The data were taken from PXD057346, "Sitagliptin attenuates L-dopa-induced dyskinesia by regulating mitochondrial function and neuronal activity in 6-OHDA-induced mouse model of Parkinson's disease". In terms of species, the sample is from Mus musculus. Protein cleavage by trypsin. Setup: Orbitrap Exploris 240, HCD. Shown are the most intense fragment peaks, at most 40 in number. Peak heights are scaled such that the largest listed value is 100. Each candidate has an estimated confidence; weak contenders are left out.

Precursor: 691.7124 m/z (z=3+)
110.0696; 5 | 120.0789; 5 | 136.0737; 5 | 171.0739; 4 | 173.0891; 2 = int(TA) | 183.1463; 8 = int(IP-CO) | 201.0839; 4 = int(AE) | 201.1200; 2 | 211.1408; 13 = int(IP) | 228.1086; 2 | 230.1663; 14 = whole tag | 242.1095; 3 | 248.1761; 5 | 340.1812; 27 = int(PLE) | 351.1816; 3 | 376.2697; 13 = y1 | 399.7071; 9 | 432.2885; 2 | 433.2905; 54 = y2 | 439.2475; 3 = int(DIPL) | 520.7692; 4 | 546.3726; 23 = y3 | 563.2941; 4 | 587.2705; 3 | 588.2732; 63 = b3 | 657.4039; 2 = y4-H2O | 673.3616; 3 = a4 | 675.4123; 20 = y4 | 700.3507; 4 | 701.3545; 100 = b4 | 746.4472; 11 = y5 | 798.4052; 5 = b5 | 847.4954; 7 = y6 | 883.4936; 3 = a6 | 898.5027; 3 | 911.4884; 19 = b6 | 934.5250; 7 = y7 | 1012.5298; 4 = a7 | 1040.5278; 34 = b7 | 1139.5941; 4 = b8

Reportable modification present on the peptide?
Modified: yes (a TMT 6/10/11-plex tag on the N-terminus and a TMT 6/10/11-plex tag on K15).

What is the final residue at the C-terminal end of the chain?
K (lysine).

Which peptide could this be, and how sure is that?
[+229.1629]-ENDIPLEVSTAELGK[+229.1629]
Match probability: 99%

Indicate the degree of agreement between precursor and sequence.
The computed m/z is 691.7208; the error is therefore -12.2 ppm.

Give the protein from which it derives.
FYVE, RhoGEF and PH domain-containing protein 4 (Fgd4, Q91ZT5), residues 537 to 551.

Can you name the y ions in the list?
y1, y2, y3, y4, y5, y6 and y7.

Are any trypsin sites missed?
There are none.